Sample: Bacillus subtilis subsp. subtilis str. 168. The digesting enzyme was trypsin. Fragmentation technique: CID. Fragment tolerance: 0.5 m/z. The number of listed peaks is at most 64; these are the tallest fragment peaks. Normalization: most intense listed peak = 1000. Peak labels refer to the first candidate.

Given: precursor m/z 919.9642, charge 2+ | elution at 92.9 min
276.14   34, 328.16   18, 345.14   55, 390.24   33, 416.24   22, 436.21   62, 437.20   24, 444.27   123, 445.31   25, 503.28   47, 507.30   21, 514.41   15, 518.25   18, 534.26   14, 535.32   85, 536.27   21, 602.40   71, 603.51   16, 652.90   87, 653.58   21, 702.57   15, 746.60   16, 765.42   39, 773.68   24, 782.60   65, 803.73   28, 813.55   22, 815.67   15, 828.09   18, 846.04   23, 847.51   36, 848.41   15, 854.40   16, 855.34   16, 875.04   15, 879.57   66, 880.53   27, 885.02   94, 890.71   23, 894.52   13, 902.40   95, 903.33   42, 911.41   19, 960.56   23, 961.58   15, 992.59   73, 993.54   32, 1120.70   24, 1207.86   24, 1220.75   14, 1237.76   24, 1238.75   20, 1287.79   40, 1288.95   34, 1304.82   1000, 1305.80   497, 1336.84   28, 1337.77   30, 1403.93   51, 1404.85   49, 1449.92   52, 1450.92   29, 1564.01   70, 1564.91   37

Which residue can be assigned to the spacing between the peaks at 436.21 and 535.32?
The interval measures 99.11 and matches valine (V), residue mass 99.07.

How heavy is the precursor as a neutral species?
Mass (neutral) 1837.914 Da, computed as (m/z − 1.00728) × 2.

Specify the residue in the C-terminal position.
R, that is, arginine.

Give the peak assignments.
[(1304.82, "y11"), (1305.80, "y11 isotope"), (652.90, "y11 2+"), (535.32, "b4"), (992.59, "y8"), (602.40, "y5"), (879.57, "y7"), (782.60, "y13 2+"), (436.21, "b3"), (1449.92, "b12"), (1403.93, "y12"), (1404.85, "y12 isotope"), (503.28, "y4"), (1287.79, "y11-NH3"), (765.42, "y6"), (847.51, "b7"), (1288.95, "y11-NH3 isotope"), (390.24, "y3"), (993.54, "y8 isotope"), (1337.77, "b11 isotope"), (1450.92, "b12 isotope"), (1336.84, "b11"), (880.53, "y7 isotope"), (1120.70, "y9"), (1207.86, "y10"), (437.20, "b3 isotope"), (1237.76, "b10"), (960.56, "b8"), (507.30, "a4"), (536.27, "b4 isotope"), (1238.75, "b10 isotope"), (518.25, "b4-NH3"), (603.51, "y5 isotope"), (848.41, "b7 isotope"), (961.58, "b8 isotope")]

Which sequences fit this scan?
FQC[+57.0215]VPSQINYVINTR, 99%

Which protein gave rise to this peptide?
Transcriptional regulator CtsR (ctsR, P37568), residues 36 to 50.

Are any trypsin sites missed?
It has none.

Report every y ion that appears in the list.
y3, y4, y5, y6, y7, y8, y9, y10, y11, y12 and y13.

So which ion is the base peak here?
The annotation at m/z 1304.82 is y11, which stands for the last 11 residues (PSQINYVINTR), charge 1+.